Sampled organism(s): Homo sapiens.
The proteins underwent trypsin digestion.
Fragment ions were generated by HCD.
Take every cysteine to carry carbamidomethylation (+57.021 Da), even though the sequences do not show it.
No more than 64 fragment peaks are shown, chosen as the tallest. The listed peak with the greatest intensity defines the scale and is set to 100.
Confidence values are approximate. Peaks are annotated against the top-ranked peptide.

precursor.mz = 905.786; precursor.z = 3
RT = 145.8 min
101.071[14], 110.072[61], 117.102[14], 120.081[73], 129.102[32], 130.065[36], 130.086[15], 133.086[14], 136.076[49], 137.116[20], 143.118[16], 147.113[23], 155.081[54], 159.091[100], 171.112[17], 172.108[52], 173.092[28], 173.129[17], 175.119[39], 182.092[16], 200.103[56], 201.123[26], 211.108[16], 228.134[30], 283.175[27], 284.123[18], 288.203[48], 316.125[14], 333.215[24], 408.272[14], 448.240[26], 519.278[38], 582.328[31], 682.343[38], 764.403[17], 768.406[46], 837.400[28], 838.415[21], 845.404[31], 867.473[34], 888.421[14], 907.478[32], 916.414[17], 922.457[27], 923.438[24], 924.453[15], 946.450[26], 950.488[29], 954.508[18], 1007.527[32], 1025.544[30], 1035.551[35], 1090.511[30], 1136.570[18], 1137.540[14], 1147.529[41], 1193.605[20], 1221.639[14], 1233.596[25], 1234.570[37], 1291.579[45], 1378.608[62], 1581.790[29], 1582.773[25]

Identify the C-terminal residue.
Lysine, K.

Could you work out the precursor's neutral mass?
Applying (m/z − 1.00728) × 3 yields 2714.336 Da.

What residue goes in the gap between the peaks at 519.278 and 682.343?
The peaks are 163.065 apart, matching tyrosine (Y) with residue mass 163.063.

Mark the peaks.
| m/z | ion |
|---|---|
| 147.113 | y1 |
| 333.215 | y3 |
| 448.240 | y4 |
| 519.278 | y5 |
| 682.343 | y6 |
| 845.404 | y7 |
| 946.450 | y8 |
| 1090.511 | y10 |
| 1147.529 | y11 |
| 1234.570 | y12 |
| 1291.579 | y13 |
| 1378.608 | y14 |
| 200.103 | b2 |
| 129.102 | y1-H2O |
| 130.086 | y1-NH3 |
| 182.092 | b2-H2O |
| 764.403 | b8-NH3 |
| 1136.570 | b11-NH3 |
| 101.071 | a1 |
| 172.108 | a2 |
| 143.118 | int GL-CO |
| 155.081 | int PG |
| 171.112 | int GL |
| 173.129 | int IS-CO |
| 201.123 | int IS |
| 283.175 | int PGK |
| 582.328 | int PGKGLE |
| 136.076 | immonium Y |
| 159.091 | immonium W |

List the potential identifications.
QAPGKGLEWVSAISGSGGSTYYADSVK - 0.99